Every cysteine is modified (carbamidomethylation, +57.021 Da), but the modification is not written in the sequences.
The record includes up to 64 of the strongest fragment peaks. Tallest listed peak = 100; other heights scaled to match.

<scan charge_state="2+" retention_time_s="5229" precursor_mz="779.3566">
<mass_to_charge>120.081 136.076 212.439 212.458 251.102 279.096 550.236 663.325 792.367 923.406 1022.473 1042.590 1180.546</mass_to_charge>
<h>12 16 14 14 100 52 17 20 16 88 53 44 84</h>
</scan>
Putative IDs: {"DYVGTVMELCQSR": "99%"}
Monoisotopic mass: 1556.6963 Da; Precursor error: +1.5 ppm; Cleavages seen: 7 of 12; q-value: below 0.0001
Annotation:
- imm. Y, 136.076
- a2, 251.102
- b2, 279.096
- y4, 550.236
- y5, 663.325
- y6, 792.367
- y7, 923.406
- y8, 1022.473
- y10, 1180.546

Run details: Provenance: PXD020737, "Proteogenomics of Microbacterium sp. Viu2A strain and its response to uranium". Organism: Microbacterium sp. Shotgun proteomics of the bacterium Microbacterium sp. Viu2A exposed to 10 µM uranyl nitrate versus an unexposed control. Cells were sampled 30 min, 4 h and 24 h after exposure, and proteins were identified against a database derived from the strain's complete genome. Sample details: strain: Viu2A. Digestion protease: trypsin. Run on Q Exactive HF.